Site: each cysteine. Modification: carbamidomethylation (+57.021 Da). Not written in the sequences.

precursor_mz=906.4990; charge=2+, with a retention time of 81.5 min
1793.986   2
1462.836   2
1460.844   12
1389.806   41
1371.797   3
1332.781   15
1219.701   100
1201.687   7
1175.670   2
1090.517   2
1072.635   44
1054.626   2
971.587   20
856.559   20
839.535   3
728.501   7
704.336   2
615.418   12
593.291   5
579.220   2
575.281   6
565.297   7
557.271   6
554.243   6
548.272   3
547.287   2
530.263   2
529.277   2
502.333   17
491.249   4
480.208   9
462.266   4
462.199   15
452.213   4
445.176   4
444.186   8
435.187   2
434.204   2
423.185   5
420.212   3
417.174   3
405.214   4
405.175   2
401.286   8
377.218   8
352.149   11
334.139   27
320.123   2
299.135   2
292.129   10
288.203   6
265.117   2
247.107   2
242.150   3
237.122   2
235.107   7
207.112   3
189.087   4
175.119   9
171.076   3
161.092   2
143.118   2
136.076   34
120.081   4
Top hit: STYAGIFTDQLLTLLR
ID confidence: 99%
Could also be: none
Modified residues: none | Molecular formula: C83H134N20O25 | Monoisotopic mass: 1810.9829 Da | Error: +0.3 ppm | Matched intensity: 87% | Bonds covered: 14 of 15 | From protein: Apolipoprotein C-II (Apoc2, Q05020) | Cleavage: one end was not made by the enzyme | Residues the ladder does not order: S1-T2
Fragment ions:
1793.986   2 unassigned
1462.836   2 unassigned
1460.844   12 y13
1389.806   41 y12
1371.797   3 y12-H2O
1332.781   15 y11
1219.701   100 y10
1201.687   7 y10-H2O
1175.670   2 unassigned
1090.517   2 unassigned
1072.635   44 y9
1054.626   2 y9-H2O
971.587   20 y8
856.559   20 y7
839.535   3 y7-NH3
728.501   7 y6
704.336   2 unassigned
615.418   12 y5
593.291   5 b6
579.220   2 unassigned
575.281   6 b6-H2O
565.297   7 a6
557.271   6 unassigned
554.243   6 unassigned
548.272   3 unassigned
547.287   2 unassigned
530.263   2 unassigned
529.277   2 unassigned
502.333   17 y4
491.249   4 unassigned
480.208   9 b5
462.266   4 unassigned
462.199   15 b5-H2O
452.213   4 a5
445.176   4 unassigned
444.186   8 unassigned
435.187   2 unassigned
434.204   2 unassigned
423.185   5 b4
420.212   3 unassigned
417.174   3 unassigned
405.214   4 int. YAGI
405.175   2 b4-H2O
401.286   8 y3
377.218   8 unassigned
352.149   11 b3
334.139   27 b3-H2O
320.123   2 unassigned
299.135   2 unassigned
292.129   10 int. YAG
288.203   6 y2
265.117   2 int. TY
247.107   2 int. TY-H2O
242.150   3 int. QL
237.122   2 int. TY-CO
235.107   7 int. YA
207.112   3 int. YA-CO
189.087   4 b2
175.119   9 y1
171.076   3 b2-H2O
161.092   2 a2
143.118   2 unassigned
136.076   34 imm(Y)
120.081   4 imm(F)

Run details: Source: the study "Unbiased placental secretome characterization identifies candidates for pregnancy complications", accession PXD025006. The sample was taken from Mus musculus. The study characterises the proteins secreted by mouse placental endocrine (junctional zone) trophoblasts to build a placental secretome map and find candidate biomarkers of pregnancy complications. Conditioned media and cells of primary trophoblast cultures, FACS-sorted endocrine trophoblasts, and plasma from pregnant and non-pregnant mice were analysed by LC-MS/MS. Conditioned medium separated by SDS-PAGE with in-gel trypsin digestion; cells and plasma extracted with acetonitrile (plasma also SPE), reduced, alkylated and trypsin-digested; nano LC-MS/MS on Q Exactive Orbitrap. Protein cleavage by trypsin. What were the spectra measured on? Q Exactive.